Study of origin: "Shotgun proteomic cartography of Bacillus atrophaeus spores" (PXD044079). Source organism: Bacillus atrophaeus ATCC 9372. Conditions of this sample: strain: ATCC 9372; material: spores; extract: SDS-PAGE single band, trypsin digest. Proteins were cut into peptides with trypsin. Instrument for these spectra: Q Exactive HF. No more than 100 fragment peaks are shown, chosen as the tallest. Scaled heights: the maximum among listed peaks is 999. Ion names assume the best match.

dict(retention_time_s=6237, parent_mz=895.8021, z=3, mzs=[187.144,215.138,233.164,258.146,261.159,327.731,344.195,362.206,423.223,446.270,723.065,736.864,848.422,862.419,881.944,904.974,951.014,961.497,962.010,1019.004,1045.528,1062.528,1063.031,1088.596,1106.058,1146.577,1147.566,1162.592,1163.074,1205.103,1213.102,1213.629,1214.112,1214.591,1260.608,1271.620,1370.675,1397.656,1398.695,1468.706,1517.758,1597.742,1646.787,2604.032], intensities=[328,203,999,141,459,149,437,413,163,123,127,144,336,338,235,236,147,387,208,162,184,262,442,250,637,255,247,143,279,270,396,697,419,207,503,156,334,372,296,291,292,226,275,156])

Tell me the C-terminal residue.
Arginine (R)

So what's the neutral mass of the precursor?
2684.384 Da = 3 × (m/z − 1.00728).

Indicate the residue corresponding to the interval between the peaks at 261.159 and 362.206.
The gap amounts to 101.047; the matching residue is threonine (T) at residue mass 101.048.

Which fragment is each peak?
y4 446.27, y8 862.42, y9 961.50, y11 1146.58, y12 1260.61, y13 1397.66, y14 1468.71, y16^2 848.42, y17^2 904.97, y19^2 1019.00, y20^2 1062.53, y21^2 1106.06, y22^2 1162.59, y23^2 1213.10, b2 261.16, b3 362.21, b3-18 344.20, b22-17^2 1147.57, a2 233.16, int IT-28 187.14, int IT 215.14, y20^2 isotope 1063.03

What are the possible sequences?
{"FITLSSDLIVQAHNGQVSEEAASIR": "secure, 99%"}

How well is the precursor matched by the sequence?
Taking 895.7996 as the calculated m/z, the error equals +2.8 ppm.